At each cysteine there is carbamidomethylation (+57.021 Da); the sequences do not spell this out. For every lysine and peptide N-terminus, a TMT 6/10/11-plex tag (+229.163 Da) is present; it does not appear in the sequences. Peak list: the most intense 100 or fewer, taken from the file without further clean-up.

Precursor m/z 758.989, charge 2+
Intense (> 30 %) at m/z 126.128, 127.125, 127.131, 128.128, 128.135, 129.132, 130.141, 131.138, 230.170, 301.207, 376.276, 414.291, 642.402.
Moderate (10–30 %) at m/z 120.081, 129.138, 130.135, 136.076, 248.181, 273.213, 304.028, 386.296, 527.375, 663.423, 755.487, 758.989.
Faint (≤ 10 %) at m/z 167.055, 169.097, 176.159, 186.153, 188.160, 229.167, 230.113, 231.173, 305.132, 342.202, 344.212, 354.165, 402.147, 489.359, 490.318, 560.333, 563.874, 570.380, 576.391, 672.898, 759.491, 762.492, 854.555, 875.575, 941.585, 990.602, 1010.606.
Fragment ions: 126.128 -> reporter, 127.125 -> reporter, 127.131 -> reporter, 128.128 -> reporter, 128.135 -> reporter, 129.132 -> reporter, 129.138 -> reporter, 130.135 -> reporter, 130.141 -> reporter, 131.138 -> reporter, 230.170 -> tag ion, 231.173 -> tag ion M+1, 273.213 -> a1, 301.207 -> b1, 342.202 -> internal-LID, 376.276 -> y1, 386.296 -> a2, 414.291 -> b2, 489.359 -> y2, 527.375 -> b3, 576.391 -> y3, 642.402 -> b4, 663.423 -> y4, 755.487 -> b5, 758.989 -> prec++, 759.491 -> prec++ M+1, 762.492 -> y5, 854.555 -> b6, 875.575 -> y6, 941.585 -> b7, 990.602 -> y7, 1010.606 -> b8-H2O
Candidate sequences:
* ALIDIVSSLK, 99%
Chemical formula: C64[13C]8H127N13[15N]2O19 | Theoretical neutral mass: 1515.9642 Da | Explained intensity: 89% | Backbone bonds with an ion: 9 of 9 | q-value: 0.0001 | From protein: Acyl-CoA 6-desaturase (Fads2, Q9Z0R9) | Protein positions: 422-431 | Organism: Mus musculus | Measured neutral mass: 1515.963 Da

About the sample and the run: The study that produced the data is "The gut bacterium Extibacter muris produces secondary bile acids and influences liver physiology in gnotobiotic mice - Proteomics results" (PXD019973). The sample was obtained from Mus musculus. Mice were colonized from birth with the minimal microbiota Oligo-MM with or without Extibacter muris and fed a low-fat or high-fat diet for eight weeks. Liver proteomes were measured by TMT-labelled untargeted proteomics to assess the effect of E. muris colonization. The sample: material: liver. The proteins were cleaved with trypsin. For these measurements the instrument was Q Exactive HF.